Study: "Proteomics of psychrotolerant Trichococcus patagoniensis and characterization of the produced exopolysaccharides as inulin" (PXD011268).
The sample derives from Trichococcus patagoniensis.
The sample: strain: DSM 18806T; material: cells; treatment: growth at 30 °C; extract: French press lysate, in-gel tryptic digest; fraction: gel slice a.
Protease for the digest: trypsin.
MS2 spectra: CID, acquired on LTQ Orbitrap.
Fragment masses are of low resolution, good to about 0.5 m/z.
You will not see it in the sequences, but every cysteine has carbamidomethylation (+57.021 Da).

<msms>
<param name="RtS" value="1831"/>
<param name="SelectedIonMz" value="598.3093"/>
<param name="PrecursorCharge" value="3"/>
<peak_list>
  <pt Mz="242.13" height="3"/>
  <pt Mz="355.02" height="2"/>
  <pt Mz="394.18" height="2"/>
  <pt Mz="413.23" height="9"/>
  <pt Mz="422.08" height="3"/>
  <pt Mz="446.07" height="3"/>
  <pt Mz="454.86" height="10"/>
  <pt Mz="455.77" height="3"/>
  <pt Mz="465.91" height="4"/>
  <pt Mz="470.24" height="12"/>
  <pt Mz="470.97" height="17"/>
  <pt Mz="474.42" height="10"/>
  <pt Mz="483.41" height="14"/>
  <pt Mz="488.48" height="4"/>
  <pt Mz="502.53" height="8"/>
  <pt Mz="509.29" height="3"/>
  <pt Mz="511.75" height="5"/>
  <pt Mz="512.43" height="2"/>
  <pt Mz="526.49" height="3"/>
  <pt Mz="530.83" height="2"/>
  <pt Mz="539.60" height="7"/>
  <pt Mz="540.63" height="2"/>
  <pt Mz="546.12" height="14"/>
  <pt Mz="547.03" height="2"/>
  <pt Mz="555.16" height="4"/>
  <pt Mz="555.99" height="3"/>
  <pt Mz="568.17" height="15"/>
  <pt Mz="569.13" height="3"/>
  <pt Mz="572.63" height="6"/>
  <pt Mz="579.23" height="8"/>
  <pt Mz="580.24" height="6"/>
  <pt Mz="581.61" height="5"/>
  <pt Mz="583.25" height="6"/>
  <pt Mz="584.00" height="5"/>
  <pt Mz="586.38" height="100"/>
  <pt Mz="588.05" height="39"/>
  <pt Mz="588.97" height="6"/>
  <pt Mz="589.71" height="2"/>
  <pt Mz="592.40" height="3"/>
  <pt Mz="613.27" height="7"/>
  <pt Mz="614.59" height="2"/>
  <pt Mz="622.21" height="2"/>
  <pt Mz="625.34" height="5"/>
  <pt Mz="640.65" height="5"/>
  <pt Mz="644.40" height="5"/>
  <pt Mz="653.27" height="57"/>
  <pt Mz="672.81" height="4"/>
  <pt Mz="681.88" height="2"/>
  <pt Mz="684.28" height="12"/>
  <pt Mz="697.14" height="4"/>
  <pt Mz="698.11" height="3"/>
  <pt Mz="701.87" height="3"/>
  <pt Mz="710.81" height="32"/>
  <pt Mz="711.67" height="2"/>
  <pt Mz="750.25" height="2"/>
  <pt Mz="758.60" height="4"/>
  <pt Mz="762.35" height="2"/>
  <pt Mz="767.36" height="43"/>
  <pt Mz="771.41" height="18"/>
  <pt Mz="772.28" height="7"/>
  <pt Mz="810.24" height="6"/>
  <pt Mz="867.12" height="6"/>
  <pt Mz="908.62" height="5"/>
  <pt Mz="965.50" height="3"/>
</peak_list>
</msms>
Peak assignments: 413.23 (y3) | 613.27 (y5) | 684.28 (y6) | 771.41 (y7) | 454.86 (y8++) | 965.50 (y9) | 483.41 (y9++) | 568.17 (y11++) | 653.27 (y13++) | 710.81 (y14++) | 767.36 (y15++) | 511.75 (b10++) | 509.29 (y4-NH3) | 588.05 (y12-H2O++) | 242.13 (b2-H2O) | 470.24 (b4-H2O) | 583.25 (b5-H2O) | 546.12 (b11-H2O++) | 474.42 (y14+++ or y9-H2O++) | 772.28 (y7 iso1)
Best candidate: QMLDLGGLGHSASLHTR
Conf.: very strong
Mods: none
Molecular formula: C75H125N25O24S
Error: +0.6 ppm
Bond coverage: 10 of 16
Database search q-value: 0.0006
Protein's organism: Trichococcus patagoniensis
Order taken from the database: Q1-M2, L5-G6, G7-L8, S13-L14, H15-R17